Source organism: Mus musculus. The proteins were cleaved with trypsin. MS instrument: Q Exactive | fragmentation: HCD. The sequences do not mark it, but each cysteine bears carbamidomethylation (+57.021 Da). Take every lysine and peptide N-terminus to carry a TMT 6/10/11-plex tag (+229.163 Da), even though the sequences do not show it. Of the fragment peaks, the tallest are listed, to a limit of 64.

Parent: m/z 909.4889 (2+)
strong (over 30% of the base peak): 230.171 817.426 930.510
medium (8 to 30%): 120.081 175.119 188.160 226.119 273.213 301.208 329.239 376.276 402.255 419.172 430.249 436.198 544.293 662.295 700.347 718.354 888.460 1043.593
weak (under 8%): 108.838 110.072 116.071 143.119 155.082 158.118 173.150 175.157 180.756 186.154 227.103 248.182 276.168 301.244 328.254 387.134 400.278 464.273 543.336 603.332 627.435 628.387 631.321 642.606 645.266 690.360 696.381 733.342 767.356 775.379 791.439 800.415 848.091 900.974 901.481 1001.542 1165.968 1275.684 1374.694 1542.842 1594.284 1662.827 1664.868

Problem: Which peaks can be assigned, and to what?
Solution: 175.12 y1, 276.17 y2, 436.20 y3, 662.30 y5, 775.38 y6, 888.46 y7, 1001.54 y8, 301.21 b1, 430.25 b2, 544.29 b3, 631.32 b4, 718.35 b5, 817.43 b6, 930.51 b7, 1043.59 b8, 419.17 y3-NH3, 645.27 y5-NH3, 700.35 b5-H2O, 273.21 a1, 402.26 a2, 603.33 a4, 690.36 a5, 900.97 p-NH3 2+, 227.10 internal PE, 387.13 internal PEC, 230.17 cleaved tag, 901.48 p-NH3 2+ isotope

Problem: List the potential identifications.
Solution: AENSSVIIIPECTR
Reliability: confident, 99%